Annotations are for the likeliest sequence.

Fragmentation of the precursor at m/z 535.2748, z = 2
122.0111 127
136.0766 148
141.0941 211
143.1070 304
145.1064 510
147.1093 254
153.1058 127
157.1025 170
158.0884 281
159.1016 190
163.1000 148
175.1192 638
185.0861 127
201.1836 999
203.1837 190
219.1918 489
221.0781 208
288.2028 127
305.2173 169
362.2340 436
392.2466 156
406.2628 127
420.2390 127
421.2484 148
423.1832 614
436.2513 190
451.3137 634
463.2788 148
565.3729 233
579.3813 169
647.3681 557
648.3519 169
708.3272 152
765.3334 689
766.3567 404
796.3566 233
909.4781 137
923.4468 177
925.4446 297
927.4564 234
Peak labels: 175.12 (y1 +R), 423.18 (y3 +C[Methylthio]V), 708.33 (y6 +IGD), 362.23 (b1 +[iTRAQ8plex]-G), 647.37 (b4 +IGD), 796.36 (b5 +C[Methylthio])
Call: [iTRAQ8plex]-GIGDC[Methylthio]VR, probability 0.90
Modified residues: an iTRAQ 8-plex tag on the N-terminus and methylthio (MMTS) blocking on C5
Theoretical neutral mass: 1068.5363 Da
Error: -1.2 ppm
Matched intensity: 23%
Backbone bonds with an ion: 4 of 6
Protein: Tricarboxylate transport protein, mitochondrial (SLC25A1, P53007)
Precursor neutral mass: 1068.535 Da
Residues the ladder does not order: I2-D4

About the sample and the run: The analysed material came from Homo sapiens. Sample conditions: strain: Calu-3; material: cells. Protease used: trypsin. Instrument for these spectra: TripleTOF 5600.